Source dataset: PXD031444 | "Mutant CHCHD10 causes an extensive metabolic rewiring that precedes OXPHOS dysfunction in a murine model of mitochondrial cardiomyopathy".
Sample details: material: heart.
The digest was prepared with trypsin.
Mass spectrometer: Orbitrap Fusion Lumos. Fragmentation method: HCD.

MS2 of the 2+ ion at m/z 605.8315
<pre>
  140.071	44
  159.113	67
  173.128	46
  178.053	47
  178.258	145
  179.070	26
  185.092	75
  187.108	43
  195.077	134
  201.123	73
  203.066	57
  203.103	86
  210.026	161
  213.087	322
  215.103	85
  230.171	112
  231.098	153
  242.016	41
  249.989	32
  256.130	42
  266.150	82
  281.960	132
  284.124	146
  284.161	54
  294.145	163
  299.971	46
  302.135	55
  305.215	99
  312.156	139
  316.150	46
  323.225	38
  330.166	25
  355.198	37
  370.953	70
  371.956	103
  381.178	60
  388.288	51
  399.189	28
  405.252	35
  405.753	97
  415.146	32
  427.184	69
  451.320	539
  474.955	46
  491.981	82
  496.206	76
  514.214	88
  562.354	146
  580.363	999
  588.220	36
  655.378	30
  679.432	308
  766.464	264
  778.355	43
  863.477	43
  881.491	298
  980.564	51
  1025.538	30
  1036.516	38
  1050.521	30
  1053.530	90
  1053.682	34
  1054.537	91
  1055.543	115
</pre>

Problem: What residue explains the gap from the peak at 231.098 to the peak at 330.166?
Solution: Difference 99.068, in line with valine (V) (residue mass 99.068).

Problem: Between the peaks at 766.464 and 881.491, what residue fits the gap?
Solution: The difference is 115.027, which corresponds to aspartate (D), residue mass 115.027.

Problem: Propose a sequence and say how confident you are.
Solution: ETVDSVEK(+304.21) (0.99)

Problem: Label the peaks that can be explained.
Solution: y1 at 451.32, y2 at 580.36, y3 at 679.43, y4 at 766.46, y5 at 881.49, y6 at 980.56, b2 at 231.10, b3 at 330.17, y2-18 at 562.35, y5-18 at 863.48, b2-18 at 213.09, b3-18 at 312.16, b4-18 at 427.18, b5-18 at 514.21, a2 at 203.10, internal-SV-28 at 159.11, internal-TV-28 at 173.13, internal-SV at 187.11, internal-TV at 201.12, internal-DS at 203.07, internal-VD at 215.10, internal-VDS-18 at 284.12, internal-VDS at 302.14, internal-TVD at 316.15, tag ion at 305.22

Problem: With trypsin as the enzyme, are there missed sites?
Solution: None present.

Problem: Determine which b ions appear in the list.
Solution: b2 and b3.